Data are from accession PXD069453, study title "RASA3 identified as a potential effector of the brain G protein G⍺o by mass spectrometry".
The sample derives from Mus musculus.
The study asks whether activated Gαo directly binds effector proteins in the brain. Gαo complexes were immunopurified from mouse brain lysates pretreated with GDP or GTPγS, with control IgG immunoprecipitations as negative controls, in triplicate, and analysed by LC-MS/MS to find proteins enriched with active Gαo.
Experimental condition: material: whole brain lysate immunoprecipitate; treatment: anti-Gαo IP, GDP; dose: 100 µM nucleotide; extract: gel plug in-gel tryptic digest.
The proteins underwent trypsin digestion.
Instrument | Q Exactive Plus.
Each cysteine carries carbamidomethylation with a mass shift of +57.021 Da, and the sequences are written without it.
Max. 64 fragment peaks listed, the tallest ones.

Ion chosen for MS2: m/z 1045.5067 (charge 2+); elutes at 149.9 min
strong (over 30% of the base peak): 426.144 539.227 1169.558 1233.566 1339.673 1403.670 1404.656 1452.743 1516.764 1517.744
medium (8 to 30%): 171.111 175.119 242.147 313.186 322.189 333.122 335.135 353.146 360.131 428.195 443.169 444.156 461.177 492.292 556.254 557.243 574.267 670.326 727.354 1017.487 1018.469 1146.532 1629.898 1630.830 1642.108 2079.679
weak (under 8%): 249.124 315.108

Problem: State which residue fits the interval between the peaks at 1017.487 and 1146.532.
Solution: Taking the difference yields 129.045, in agreement with glutamate (E), residue mass 129.043.

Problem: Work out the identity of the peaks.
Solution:
175.12 y1 +R
322.19 y2 +F
492.29 y4 +GI
1017.49 y8
1146.53 y9 +E
1233.57 y10 +S
1403.67 y12 +GI
1516.76 y13 +L
360.13 b3 +QAC
461.18 b4 +T
574.27 b5 +L
1169.56 y10-CH4SO
1339.67 y12-CH4SO
443.17 b4-H2O
444.16 b4-NH3
556.25 b5-H2O
557.24 b5-NH3
670.33 b6-NH3
727.35 b7-NH3
333.12 internal-ACT

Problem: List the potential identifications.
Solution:
- QACTLLGISESYQM[Oxidation]GIFR | very strong

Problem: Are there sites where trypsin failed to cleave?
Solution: Missed sites: 0.

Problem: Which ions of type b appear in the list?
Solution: b3, b4 and b5.

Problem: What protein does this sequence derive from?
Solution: Unconventional myosin-Va (Myo5a, Q99104), residues 310 to 327.